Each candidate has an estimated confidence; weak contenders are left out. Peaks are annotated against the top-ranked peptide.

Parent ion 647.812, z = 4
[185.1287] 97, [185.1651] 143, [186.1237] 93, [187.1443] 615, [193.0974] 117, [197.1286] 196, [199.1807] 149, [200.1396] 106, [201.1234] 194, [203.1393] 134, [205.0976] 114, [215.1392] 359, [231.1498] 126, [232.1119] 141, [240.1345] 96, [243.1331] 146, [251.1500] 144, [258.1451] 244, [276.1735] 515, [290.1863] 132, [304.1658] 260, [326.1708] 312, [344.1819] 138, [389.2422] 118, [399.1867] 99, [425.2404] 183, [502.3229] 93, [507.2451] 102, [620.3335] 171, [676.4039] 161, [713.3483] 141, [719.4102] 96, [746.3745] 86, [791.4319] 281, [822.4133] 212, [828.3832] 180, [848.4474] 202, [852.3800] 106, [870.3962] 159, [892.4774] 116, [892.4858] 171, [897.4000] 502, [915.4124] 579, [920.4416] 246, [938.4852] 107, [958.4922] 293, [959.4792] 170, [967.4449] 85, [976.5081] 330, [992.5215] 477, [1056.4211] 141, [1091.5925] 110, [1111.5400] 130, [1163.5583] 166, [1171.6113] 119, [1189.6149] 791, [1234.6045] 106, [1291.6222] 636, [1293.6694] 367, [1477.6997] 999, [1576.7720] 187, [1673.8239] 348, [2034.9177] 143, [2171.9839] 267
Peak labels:
197.1286,internal PV
205.0976,b1
215.1392,internal EL-CO
243.1331,internal EL
251.1500,internal IH
258.1451,y2-H2O
276.1735,a2
304.1658,b2
389.2422,y3
502.3229,y4
713.3483,b12 2+
828.3832,b6
897.4000,b7-H2O
915.4124,b7
920.4416,y7
1111.5400,b9
1163.5583,y9
1234.6045,y10
1291.6222,y11
1477.6997,y12
1576.7720,y13
1673.8239,y14
2034.9177,y17
2171.9839,y18
Possible peptides:
- (+57.02)-FVIHC(+57.02)NSPVWGADKC(+57.02)EELLEK | 75%
- anything else | 25%

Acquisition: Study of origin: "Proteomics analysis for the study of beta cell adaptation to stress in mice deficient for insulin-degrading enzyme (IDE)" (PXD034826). The sample material stems from Mus musculus. Islets (~100 per mouse) lysed in RIPA, ethanol-precipitated, reduced/alkylated (TCEP/CAA), trypsin digested; nanoLC on 50 cm C18 column, 180 min gradient, Q Exactive Plus, top-10 data-dependent HCD, triplicate injections. Experimental condition: strain: NOD; material: pancreatic islets. The proteins were cleaved with trypsin. The peak lists were processed by MaxQuant, which moves fragments of known charge to their 1+ m/z.